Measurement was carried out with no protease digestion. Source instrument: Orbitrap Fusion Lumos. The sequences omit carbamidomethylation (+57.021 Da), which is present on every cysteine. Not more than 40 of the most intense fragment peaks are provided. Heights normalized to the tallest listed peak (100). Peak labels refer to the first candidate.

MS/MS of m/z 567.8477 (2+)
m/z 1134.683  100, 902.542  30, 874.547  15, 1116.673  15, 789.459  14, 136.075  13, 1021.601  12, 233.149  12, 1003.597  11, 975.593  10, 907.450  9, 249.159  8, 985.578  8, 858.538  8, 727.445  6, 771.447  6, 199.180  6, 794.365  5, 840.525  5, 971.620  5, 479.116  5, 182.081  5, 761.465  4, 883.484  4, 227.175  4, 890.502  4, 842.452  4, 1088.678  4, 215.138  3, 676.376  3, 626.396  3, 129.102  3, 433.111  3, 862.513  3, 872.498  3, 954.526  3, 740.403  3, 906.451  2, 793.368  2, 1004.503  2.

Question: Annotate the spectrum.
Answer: y2 (233.149), y7 (858.538), y8 (971.620), b5 (676.376), b6 (789.459), b7 (902.542), b8 (1003.597), y2-H2O (215.138), y7-H2O (840.525), b6-H2O (771.447), b8-H2O (985.578), a2 (249.159), a6 (761.465), a7 (874.547), a8 (975.593), prec (1134.683), imm Y (136.075)

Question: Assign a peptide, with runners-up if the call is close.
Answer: YLDRKLLTL (0.99)

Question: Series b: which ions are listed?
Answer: b5, b6, b7 and b8.

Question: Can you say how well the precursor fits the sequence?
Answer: Error 0.0 ppm vs. calculated m/z 567.8477.

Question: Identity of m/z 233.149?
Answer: Peak m/z 233.149 -> y2: the last 2 residues (TL), charge 1+.

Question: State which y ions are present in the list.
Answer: y2, y7 and y8.